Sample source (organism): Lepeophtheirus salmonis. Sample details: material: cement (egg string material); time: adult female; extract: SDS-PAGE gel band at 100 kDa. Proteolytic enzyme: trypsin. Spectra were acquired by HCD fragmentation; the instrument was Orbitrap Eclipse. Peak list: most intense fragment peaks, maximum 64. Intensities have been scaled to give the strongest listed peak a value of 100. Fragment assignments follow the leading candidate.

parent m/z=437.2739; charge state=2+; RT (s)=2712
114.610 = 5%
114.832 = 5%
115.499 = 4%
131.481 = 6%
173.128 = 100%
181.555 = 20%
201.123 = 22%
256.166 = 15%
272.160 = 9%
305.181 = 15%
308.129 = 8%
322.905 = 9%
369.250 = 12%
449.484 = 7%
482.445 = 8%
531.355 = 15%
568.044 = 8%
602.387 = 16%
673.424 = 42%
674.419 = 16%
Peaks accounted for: 305.181 -> y3, 531.355 -> y5, 602.387 -> y6, 673.424 -> y7, 201.123 -> b2, 272.160 -> b3, 173.128 -> a2, 256.166 -> internal LAA, 369.250 -> internal LAAL
Match: SLAALIASK 0.99
Calculated mass: 872.5331 Da | Precursor error: +0.1 ppm | Matched intensity: 72% | Backbone bonds with an ion: 4 of 8 | Measured neutral mass: 872.533 Da | Order not fixed by the main ion series: S1-L2, A7-K9